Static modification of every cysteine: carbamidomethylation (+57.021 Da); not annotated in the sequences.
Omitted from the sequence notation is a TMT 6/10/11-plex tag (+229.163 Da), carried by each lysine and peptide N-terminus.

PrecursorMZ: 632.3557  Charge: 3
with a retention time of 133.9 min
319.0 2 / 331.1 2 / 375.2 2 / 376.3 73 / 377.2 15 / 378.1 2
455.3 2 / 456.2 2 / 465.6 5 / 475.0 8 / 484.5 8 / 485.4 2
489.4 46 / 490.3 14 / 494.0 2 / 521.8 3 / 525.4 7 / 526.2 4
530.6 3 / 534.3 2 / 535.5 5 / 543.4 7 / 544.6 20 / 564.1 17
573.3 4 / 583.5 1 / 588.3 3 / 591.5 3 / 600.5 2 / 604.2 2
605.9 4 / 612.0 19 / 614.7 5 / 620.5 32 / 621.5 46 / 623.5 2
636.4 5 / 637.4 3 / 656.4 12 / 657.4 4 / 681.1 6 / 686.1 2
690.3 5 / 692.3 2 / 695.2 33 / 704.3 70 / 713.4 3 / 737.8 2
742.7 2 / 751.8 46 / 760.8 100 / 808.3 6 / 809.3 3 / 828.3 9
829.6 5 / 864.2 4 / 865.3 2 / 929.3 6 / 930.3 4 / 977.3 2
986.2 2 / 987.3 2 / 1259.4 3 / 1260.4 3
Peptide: EALLGDTGTGDFLK
How sure: almost certain
Modifications: only the fixed ones
Chemical formula: C79[13C]8H141N17[15N]2O27
Error: -0.0 ppm
Cleavages seen: 9 of 13
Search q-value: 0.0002
Protein match: Acetyl-coenzyme A transporter 1 (SLC33A1, O00400)
Residues: 50-63
Protein's organism: Homo sapiens
Measured neutral mass: 1894.045 Da
Peaks accounted for: y1 at 376.3, y1+i at 377.2, y2 at 489.4, y2+i at 490.3, b8²⁺ at 494.0, y8²⁺ at 534.3, b3 at 543.4, b9²⁺ at 544.6, b10-H2O²⁺ at 564.1, y10²⁺ at 620.5, b11-H2O²⁺ at 621.5, y3 at 636.4, b4 at 656.4, b4+i at 657.4, b12-H2O²⁺ at 695.2, b12²⁺ at 704.3, b5 at 713.4, b13-H2O²⁺ or y4 at 751.8, b13²⁺ at 760.8, b6 at 828.3

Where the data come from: Sample source (organism): Homo sapiens. The sample: run type: fraction series; material: hiPSC-derived pancreatic endocrine cells and adult pancreatic islets (mixed in TMT pool); extract: basic pH reversed-phase peptide fraction. Peptides were generated by digestion with trypsin. The mass spectrometer used was Orbitrap Fusion, with CID as the fragmentation method. MS2 resolution: low (0.5 m/z tolerance).